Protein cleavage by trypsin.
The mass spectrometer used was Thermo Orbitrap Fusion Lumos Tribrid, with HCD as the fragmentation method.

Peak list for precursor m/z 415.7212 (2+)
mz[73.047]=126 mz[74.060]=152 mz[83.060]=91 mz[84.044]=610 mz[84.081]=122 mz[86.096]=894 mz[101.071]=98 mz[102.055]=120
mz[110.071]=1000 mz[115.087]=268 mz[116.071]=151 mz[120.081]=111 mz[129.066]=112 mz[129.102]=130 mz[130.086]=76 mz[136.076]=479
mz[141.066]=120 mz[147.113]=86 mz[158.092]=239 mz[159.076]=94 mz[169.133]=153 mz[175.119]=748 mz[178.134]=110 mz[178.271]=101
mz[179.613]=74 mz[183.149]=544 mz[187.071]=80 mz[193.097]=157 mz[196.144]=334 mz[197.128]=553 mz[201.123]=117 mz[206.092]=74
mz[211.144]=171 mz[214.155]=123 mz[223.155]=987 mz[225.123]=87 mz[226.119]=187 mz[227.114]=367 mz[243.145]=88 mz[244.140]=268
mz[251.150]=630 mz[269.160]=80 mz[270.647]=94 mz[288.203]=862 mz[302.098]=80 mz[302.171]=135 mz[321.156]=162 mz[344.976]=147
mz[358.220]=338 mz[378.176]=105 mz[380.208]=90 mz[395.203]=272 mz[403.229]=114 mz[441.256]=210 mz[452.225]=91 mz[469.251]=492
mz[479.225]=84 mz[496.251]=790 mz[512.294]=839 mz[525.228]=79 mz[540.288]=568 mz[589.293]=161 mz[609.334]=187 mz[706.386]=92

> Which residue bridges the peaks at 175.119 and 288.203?
Between the peaks lies a gap of 113.084, matching leucine or isoleucine (L/I), for which the residue mass is 113.084.

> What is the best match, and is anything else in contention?
QLGEDIR
Match probability: 0.95

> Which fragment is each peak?
175.12: y1 +R
288.20: y2 +I
403.23: y3 +D
589.29: y5 +GE
158.09: y1-NH3
225.12: b2-NH3
525.23: b5-H2O
101.07: a1
214.16: a2
84.04: imm E-H2O
86.10: imm L/I
102.06: imm E

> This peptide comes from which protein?
Protein TFG (TFG, Q92734), residues 16 to 22.

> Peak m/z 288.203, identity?
The ion y2 accounts for m/z 288.203: the last 2 residues (IR), charge 1+.